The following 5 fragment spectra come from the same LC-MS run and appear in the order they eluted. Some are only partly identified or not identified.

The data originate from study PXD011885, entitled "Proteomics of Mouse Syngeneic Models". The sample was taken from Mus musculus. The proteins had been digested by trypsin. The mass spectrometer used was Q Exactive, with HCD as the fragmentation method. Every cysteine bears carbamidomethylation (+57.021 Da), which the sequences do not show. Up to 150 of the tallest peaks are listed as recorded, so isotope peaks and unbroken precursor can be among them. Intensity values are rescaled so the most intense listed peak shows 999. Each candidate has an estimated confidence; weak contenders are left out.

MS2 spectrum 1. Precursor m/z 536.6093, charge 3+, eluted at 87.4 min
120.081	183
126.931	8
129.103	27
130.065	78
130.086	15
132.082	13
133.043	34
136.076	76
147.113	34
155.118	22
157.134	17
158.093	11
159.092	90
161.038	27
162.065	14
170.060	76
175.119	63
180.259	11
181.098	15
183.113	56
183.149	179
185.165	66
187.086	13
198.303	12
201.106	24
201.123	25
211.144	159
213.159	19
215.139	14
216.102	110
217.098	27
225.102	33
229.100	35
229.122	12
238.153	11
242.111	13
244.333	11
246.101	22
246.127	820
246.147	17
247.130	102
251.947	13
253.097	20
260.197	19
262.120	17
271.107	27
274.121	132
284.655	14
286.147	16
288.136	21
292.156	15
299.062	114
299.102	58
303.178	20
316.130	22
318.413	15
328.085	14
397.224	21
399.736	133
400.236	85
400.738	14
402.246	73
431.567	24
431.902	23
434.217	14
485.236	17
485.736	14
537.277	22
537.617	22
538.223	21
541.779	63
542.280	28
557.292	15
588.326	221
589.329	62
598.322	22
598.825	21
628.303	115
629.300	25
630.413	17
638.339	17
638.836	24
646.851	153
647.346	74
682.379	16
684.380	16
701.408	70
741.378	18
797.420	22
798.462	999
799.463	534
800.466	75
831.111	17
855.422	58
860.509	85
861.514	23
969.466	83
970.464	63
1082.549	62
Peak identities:
* 133.043 = C(cam) immonium
* 158.093 = y1-NH3+
* 159.092 = W immonium
* 175.119 = y1+
* 286.147 = y4++
* 288.136 = a2+
* 316.130 = b2+
* 431.567 = y11+++
* 431.902 = y11+++ M+1
* 434.217 = y3+
* 485.236 = y8++
* 485.736 = y8++ M+1
* 541.779 = y9++
* 542.280 = y9++ M+1
* 598.322 = y10++
* 598.825 = y10++ M+1
* 628.303 = y5+
* 638.339 = y11-NH3++
* 638.836 = y11-NH3++ M+1
* 646.851 = y11++
* 741.378 = y6+
* 855.422 = y7+
* 969.466 = y8+
* 970.464 = y8+ M+1
* 1082.549 = y9+
Candidate peptides:
- WEPLLNNLGHVCR, near certain, 99%
PTMs: only the fixed ones; Elemental formula: C71H110N22O19S; Calculated mass: 1606.8038 Da; Explained intensity: 16%; Bonds covered: 10 of 12; Order not shown by the fragments: W1-E2, V11-C12

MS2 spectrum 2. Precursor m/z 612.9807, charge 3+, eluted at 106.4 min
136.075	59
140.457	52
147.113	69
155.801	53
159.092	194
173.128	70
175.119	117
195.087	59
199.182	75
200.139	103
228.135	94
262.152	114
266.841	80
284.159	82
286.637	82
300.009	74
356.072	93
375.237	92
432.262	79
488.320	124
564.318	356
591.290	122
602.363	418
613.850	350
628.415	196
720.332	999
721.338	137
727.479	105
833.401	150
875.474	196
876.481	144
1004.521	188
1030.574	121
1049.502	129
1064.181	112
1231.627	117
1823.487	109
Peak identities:
* 159.092 = W immonium
* 175.119 = y1+
* 200.139 = int NL-CO
* 228.135 = int NL
* 262.152 = y2+
* 375.237 = y3+
* 488.320 = y4+
* 591.290 = b5+
* 602.363 = y5+
* 720.332 = b6+
* 721.338 = b6+ M+1
* 875.474 = y7+
* 876.481 = y7+ M+1
* 1004.521 = y8+
Candidate peptides:
- RFSAEELESWNLLSR, near certain, 99%
PTMs: none; Elemental formula: C81H125N23O26; Calculated mass: 1835.9166 Da; Explained intensity: 53%; Bonds covered: 9 of 14; Order not shown by the fragments: R1-E5, S9-W10

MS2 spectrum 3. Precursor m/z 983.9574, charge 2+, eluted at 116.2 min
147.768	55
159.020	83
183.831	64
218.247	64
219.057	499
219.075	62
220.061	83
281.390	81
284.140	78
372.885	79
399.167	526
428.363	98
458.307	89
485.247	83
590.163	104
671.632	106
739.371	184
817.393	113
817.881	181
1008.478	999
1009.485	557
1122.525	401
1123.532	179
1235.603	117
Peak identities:
* 284.140 = int PW
* 399.167 = int PWD
* 739.371 = y7+
* 817.393 = y15++
* 1008.478 = y10+
* 1009.485 = y10+ M+1
* 1122.525 = y11+
* 1123.532 = y11+ M+1
* 1235.603 = y12+
Candidate peptides:
- FGEPWDLNPGDGAFYGPK, very likely, 90%
PTMs: none; Elemental formula: C93H123N21O27; Calculated mass: 1965.8897 Da; Explained intensity: 65%; Bonds covered: 5 of 17; Order not shown by the fragments: F1-E3, P4-D6, P9-D11, G12-K18

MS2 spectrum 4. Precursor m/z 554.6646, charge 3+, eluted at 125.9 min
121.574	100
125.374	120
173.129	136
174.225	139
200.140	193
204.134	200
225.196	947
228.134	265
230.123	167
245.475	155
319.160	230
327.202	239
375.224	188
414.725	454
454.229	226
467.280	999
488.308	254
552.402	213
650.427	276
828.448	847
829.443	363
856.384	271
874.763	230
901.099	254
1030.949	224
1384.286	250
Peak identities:
* 200.140 = a2+
* 228.134 = b2+
* 327.202 = b3+
* 375.224 = y3+
* 414.725 = y7++
* 454.229 = int PENL
* 488.308 = y4+
* 650.427 = b6+
* 828.448 = y7+
Candidate peptides:
- NLVPLLLAPENLVEK, very likely, 90%
PTMs: none; Elemental formula: C77H132N18O22; Calculated mass: 1660.9764 Da; Explained intensity: 37%; Bonds covered: 6 of 14; Order not shown by the fragments: N1-L2, P4-L6, L7-A8, P9-N11, V13-K15

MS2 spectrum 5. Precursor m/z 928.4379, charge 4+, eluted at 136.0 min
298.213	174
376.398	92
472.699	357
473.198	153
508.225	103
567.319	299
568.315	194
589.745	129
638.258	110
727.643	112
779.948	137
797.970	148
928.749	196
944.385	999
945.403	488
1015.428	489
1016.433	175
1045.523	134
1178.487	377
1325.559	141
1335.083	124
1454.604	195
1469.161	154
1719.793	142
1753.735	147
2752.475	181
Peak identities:
* 298.213 = b3+
* 472.699 = y7++
* 473.198 = y7++ M+1
* 508.225 = y8++
* 589.745 = y9++
* 944.385 = y7+
* 1015.428 = y8+
* 1016.433 = y8+ M+1
* 1178.487 = y9+
* 1325.559 = y10+
* 1454.604 = y11+
Candidate peptides:
- VVVAENFDDIVNEEDKDVLIEFYAPWCGHCK, toss-up, 60%
- something unlisted, toss-up, 40%